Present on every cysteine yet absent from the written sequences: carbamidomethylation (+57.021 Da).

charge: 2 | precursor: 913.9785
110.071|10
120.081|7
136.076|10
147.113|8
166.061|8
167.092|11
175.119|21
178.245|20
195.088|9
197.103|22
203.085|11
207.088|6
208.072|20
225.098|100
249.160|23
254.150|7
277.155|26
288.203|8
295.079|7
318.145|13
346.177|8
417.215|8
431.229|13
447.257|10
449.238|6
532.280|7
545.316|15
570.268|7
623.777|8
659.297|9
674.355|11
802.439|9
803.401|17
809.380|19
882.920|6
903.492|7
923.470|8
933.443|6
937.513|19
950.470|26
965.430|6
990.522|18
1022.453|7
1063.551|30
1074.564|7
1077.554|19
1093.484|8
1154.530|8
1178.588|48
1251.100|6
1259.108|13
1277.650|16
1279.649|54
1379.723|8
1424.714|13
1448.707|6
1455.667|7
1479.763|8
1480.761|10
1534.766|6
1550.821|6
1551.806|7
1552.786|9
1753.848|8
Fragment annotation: y1 +R (175.12), y2 +L (288.20), y7 (802.44), y8 +T (903.49), y9 +S (990.52), y10 +S (1077.55), y12 +TT (1279.65), y14 +TV (1479.76), b2 +IY (277.16), b4 +AT (449.24), b4-H2O (431.23), a2 (249.16), Imm-Y (136.08), y14 13C (1480.76)
Candidate peptides:
  IYATVTTSSTGQTVELR (prob. 0.99)
Mass error: +0.2 ppm
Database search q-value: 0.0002
Stretches of unproven order: I1-Y2, G11-E15

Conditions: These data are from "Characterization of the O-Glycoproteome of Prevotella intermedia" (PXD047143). Species of origin: Prevotella intermedia ATCC 25611 = DSM 20706. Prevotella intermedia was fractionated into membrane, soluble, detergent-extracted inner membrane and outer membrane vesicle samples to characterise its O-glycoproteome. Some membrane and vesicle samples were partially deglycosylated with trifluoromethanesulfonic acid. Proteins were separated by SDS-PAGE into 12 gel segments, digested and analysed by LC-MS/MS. Recorded for this sample: strain: ATCC 25611. Digestion was done with trypsin. The mass spectrometer was Orbitrap Fusion Lumos.